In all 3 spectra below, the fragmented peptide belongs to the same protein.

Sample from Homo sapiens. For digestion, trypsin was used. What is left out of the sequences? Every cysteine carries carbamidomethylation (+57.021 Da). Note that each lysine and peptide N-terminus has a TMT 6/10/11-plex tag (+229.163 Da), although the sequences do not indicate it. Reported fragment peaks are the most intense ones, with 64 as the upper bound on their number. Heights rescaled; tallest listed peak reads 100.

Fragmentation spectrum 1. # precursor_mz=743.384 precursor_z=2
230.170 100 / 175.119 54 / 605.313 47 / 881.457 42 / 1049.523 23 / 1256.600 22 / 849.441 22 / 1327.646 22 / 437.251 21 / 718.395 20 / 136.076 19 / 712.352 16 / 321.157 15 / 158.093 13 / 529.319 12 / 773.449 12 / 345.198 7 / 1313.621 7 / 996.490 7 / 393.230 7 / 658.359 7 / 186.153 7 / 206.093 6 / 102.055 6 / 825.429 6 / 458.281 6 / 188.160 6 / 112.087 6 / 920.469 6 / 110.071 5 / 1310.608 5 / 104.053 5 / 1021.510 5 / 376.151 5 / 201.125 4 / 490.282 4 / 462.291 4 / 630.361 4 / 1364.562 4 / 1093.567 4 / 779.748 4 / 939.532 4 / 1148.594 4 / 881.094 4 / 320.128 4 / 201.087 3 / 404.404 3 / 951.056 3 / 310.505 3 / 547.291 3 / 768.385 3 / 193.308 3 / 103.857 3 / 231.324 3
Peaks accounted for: 230.17 is intact tag | 175.12 is y1 | 605.31 is b3 | 881.46 is y7 | 1049.52 is b7 | 849.44 is b5 | 437.25 is y3 | 718.40 is b4 | 136.08 is immonium Y | 321.16 is y2-NH3 | 158.09 is y1-NH3 | 996.49 is y8 | 102.06 is immonium E | 112.09 is immonium R-NH3 | 920.47 is b6 | 104.05 is immonium M | 490.28 is b2 | 462.29 is a2 | 1148.59 is b8 | 201.09 is AE internal | 768.39 is y6
First choice: PYDIMAEVYR
Posterior probability: 99%
Competing matches: -

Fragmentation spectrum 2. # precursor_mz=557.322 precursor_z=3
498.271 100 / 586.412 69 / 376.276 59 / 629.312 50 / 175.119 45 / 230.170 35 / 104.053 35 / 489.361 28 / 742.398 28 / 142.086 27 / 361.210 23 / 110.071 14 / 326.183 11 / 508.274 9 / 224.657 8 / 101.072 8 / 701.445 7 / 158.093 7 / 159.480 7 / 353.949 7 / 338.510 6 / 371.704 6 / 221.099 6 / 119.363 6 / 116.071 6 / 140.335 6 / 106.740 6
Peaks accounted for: 498.27 is b2 | 586.41 is y3 | 376.28 is y1 | 629.31 is b3 | 230.17 is intact tag | 104.05 is immonium M | 489.36 is y2 | 742.40 is b4 | 361.21 is b1 | 110.07 is immonium H | 101.07 is immonium Q | 701.45 is y4 | 371.70 is b4++
First choice: MHMLQVDPLK
Posterior probability: 99%
Competing matches: -

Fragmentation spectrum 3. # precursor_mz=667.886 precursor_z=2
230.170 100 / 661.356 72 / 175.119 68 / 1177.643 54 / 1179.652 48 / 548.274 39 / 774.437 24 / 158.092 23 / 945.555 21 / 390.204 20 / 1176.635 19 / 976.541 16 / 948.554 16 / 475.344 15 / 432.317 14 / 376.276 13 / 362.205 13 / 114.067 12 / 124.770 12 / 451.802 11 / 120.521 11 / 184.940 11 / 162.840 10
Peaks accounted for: 230.17 is intact tag | 661.36 is b4 | 175.12 is y1 | 548.27 is b3 | 774.44 is b5 | 158.09 is y1-NH3 | 945.56 is y9 | 390.20 is b1 | 976.54 is b7 | 362.21 is a1
First choice: CASLITTLAR
Posterior probability: 99%
Competing matches: -

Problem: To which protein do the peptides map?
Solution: 5'-AMP-activated protein kinase catalytic subunit alpha-2 (PRKAA2, P54646).

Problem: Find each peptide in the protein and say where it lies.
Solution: MHMLQVDPLK (246-255), PYDIMAEVYR (412-421), CASLITTLAR (543-552).

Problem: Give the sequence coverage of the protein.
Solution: 30 out of 552 residues (5%).